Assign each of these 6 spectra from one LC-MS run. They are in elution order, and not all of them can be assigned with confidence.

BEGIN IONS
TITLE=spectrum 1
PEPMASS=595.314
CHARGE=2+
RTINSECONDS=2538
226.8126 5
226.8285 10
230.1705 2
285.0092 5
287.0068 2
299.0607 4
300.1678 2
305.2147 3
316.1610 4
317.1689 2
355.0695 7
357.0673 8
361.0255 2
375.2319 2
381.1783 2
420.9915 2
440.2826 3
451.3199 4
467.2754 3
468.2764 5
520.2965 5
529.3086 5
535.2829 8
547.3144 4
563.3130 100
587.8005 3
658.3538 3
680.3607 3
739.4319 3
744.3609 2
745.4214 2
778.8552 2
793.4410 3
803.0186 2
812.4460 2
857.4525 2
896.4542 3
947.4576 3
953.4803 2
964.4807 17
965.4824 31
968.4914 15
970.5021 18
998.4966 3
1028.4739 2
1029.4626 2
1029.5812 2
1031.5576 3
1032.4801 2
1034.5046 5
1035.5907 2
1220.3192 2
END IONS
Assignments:
intact tag: 305.2147
y3-NH3: 316.1610
a1: 440.2826
b1: 468.2764
y5-CH4SO: 529.3086
p-CH4SO 2+: 563.3130
y6-CH4SO: 658.3538
b3-CH4SO: 680.3607
b3: 744.3609
b4-CH4SO: 793.4410
b4: 857.4525
Match: (tmtpro)-YEM(ox)ITGR
Match confidence: 90%
Close rivals: n/a
Modifications: a TMTpro tag on the N-terminus and oxidation on M3
Matched intensity: 39%
Bond coverage: 3 of 6

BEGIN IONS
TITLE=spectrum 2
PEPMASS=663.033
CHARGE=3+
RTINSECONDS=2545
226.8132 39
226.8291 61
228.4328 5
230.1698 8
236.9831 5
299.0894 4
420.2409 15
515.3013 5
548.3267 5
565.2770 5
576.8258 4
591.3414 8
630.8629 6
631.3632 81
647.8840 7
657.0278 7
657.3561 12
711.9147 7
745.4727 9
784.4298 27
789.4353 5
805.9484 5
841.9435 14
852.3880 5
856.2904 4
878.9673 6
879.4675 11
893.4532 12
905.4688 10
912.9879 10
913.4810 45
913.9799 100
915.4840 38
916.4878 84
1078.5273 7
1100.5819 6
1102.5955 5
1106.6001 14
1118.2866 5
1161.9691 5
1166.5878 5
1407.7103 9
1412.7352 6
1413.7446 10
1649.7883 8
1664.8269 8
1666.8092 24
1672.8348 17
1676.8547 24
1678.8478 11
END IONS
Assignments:
b1: 420.2409
y5: 565.2770
b6 2+: 591.3414
b7 2+: 647.8840
p-H2O 3+: 657.0278
p-NH3 3+: 657.3561
b8 2+: 711.9147
y12 2+: 784.4298
b10 2+: 805.9484
y8: 893.4532
y10: 1078.5273
Match: (tmtpro)-DGK(tmtpro)GQSLQSTMAR
Match confidence: 90%
Close rivals: n/a
Modifications: a TMTpro tag on the N-terminus and a TMTpro tag on K3
Matched intensity: 13%
Bond coverage: 7 of 12

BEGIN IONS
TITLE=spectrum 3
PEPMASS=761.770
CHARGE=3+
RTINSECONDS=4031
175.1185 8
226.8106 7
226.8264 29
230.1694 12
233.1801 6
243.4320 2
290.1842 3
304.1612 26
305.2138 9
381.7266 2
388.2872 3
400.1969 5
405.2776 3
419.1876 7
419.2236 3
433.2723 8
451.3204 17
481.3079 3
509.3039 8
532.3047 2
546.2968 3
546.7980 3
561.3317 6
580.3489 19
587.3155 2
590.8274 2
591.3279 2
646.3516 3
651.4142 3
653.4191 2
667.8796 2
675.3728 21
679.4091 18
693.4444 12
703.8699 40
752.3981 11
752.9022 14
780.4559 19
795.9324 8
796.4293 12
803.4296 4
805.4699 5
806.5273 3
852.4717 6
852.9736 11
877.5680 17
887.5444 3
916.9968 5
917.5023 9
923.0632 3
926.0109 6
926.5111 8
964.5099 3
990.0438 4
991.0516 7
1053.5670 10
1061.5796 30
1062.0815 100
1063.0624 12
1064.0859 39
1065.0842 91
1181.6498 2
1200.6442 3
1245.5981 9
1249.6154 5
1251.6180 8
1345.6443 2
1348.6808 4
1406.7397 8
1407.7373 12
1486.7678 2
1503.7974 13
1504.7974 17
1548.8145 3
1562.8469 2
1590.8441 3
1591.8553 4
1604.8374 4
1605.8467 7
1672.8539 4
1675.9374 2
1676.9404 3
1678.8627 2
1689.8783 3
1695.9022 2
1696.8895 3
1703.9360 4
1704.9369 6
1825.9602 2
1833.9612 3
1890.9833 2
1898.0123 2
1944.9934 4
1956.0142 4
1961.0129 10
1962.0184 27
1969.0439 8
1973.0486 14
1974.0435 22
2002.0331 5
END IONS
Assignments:
intact tag: 305.2138
a1: 405.2776
b1: 433.2723
y1: 451.3204
b7 2+: 546.2968
b7 2+ isotope: 546.7980
b3: 561.3317
b8-NH3 2+: 587.3155
b9 2+: 646.3516
b4: 675.3728
y3: 693.4444
b10 2+: 703.8699
b12 2+: 795.9324
b12 2+ isotope: 796.4293
y4: 806.5273
b13 2+: 852.4717
y12-H2O 2+: 852.9736
y5: 877.5680
b14 2+: 916.9968
y14-NH3 2+: 917.5023
y14 2+: 926.0109
y14 2+ isotope: 926.5111
b10: 1406.7397
b10 isotope: 1407.7373
b12: 1590.8441
b12 isotope: 1591.8553
a13: 1675.9374
a13 isotope: 1676.9404
b13: 1703.9360
y12-H2O: 1704.9369
Match: (tmtpro)-QGANPYRVTDALIEK(tmtpro)
Match confidence: 99%
Close rivals: n/a
Modifications: a TMTpro tag on the N-terminus and a TMTpro tag on K15
Matched intensity: 26%
Bond coverage: 10 of 14
Probable co-eluting peptide: (tmtpro)-GFAVTPPELTK(tmtpro)DDER/3 at m/z 761.75, with y1 175.1185, y2 304.1612, y3 419.1876, b2 509.3039, b4 679.4091, b5 780.4559, y10 1503.7974, y11 1604.8374

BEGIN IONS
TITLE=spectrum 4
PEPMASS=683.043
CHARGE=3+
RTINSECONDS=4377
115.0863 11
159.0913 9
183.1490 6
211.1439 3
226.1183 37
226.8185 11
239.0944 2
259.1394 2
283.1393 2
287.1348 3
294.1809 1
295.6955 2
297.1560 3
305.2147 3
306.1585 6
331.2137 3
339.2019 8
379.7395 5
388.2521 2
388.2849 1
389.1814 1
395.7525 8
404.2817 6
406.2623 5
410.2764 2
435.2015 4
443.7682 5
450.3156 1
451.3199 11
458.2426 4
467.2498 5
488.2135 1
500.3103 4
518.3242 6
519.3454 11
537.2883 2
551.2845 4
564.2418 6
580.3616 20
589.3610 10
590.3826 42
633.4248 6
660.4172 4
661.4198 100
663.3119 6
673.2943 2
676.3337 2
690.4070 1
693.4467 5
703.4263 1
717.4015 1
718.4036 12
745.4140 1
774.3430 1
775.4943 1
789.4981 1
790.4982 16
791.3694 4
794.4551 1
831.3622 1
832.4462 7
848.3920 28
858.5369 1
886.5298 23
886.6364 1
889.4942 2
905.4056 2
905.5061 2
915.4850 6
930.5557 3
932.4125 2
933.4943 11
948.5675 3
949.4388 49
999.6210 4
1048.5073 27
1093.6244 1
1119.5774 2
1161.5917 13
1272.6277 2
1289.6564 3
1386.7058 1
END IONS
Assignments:
int. PQ: 226.1183
int. TGQ: 287.1348
int. APQ: 297.1560
intact tag: 305.2147
y2: 306.1585
int. PQL: 339.2019
b1: 406.2623
y3: 435.2015
b2: 519.3454
y4: 564.2418
b3: 590.3826
a4: 633.4248
b4: 661.4198
y5: 663.3119
y6-NH3: 774.3430
y6: 791.3694
y7-NH3: 831.3622
y7: 848.3920
a6: 858.5369
b6: 886.5298
y8-NH3: 932.4125
y8: 949.4388
b7: 999.6210
y9: 1048.5073
y10: 1161.5917
y11-NH3: 1272.6277
y11: 1289.6564
y12: 1386.7058
Match: (tmtpro)-TLAAPQLVTGQVEEMR
Match confidence: 99%
Close rivals: n/a
Modifications: a TMTpro tag on the N-terminus
Matched intensity: 63%
Bond coverage: 14 of 15
Probable co-eluting peptide: (tmtpro)-VNAENTWMSGPQYGTPIEK(tmtpro)/4 at m/z 683.36, with y1 451.3199, b2 518.3242, y2 580.3616, b3 589.3610, y3 693.4467, b4 718.4036, y4 790.4982, b5 832.4462, b6 933.4943, y6 948.5675, b7 1119.5774

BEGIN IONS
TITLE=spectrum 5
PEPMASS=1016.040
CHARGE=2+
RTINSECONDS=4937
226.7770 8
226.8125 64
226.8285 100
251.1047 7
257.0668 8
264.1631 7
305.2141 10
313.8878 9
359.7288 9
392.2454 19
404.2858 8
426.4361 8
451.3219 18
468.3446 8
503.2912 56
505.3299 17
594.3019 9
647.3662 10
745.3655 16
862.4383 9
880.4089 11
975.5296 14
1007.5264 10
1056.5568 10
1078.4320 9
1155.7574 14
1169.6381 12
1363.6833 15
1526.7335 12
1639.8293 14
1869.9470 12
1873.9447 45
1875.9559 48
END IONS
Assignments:
intact tag: 305.2141
b1: 392.2454
y4: 503.2912
b2: 505.3299
y10-H2O 2+: 594.3019
y7: 862.4383
y8: 975.5296
p-NH3 2+: 1007.5264
b7: 1056.5568
b8: 1169.6381
y12: 1363.6833
y13: 1526.7335
y14: 1639.8293
Match: (tmtpro)-SLYGTTEIMLDQSIR
Match confidence: 90%
Close rivals: n/a
Modifications: a TMTpro tag on the N-terminus
Matched intensity: 33%
Bond coverage: 6 of 14

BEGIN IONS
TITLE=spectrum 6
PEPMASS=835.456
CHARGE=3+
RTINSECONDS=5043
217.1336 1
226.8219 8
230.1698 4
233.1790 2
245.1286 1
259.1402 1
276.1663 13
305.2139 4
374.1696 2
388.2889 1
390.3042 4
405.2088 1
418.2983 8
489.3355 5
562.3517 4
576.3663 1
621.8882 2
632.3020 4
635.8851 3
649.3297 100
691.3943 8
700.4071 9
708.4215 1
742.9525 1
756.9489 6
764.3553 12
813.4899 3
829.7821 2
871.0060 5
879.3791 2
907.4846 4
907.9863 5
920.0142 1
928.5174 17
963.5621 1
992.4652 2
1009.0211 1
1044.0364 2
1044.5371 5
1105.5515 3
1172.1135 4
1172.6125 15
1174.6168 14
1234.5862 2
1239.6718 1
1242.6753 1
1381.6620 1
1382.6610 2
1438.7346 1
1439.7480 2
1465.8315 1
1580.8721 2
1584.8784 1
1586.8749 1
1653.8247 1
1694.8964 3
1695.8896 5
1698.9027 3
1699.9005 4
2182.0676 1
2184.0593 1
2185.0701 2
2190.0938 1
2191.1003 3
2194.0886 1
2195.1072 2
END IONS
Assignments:
int. PF-CO: 217.1336
int. PF: 245.1286
y2-NH3: 259.1402
y2: 276.1663
intact tag: 305.2139
y6-NH3 2+: 374.1696
a1: 390.3042
y3: 405.2088
b1: 418.2983
b2: 489.3355
b5 2+: 562.3517
b3: 576.3663
y5-NH3: 632.3020
b6 2+: 635.8851
y5: 649.3297
b4: 691.3943
b7 2+: 700.4071
b8 2+: 756.9489
y6: 764.3553
b9 2+: 813.4899
p-NH3 3+: 829.7821
b10 2+: 871.0060
y7: 879.3791
y12 2+: 907.4846
y12 2+ isotope: 907.9863
b11 2+: 928.5174
y8: 992.4652
y15 2+: 1044.0364
y9: 1105.5515
y10: 1234.5862
y11: 1381.6620
y11 isotope: 1382.6610
Match: (tmtpro)-IASDK(tmtpro)FELIDDPFETR
Match confidence: 65%
Close rivals: (tmtpro)-IASDK(tmtpro)FELLDDPFETR (prob. 35%)
The sequence fits with Ile and with Leu.

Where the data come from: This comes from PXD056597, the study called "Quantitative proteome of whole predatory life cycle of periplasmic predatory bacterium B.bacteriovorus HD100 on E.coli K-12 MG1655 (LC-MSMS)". The specimen is from Bdellovibrio bacteriovorus HD100. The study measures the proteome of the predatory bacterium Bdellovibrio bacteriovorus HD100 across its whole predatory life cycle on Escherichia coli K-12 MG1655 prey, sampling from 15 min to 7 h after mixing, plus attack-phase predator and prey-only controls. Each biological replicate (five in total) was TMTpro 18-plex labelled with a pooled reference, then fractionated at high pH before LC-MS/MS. Sample details: strain: HD100 and K-12 MG1655; material: cell pellet; genotype: wild type; medium: Ca/HEPES buffer. The digesting enzyme was trypsin. Instrument used: Orbitrap Fusion Lumos.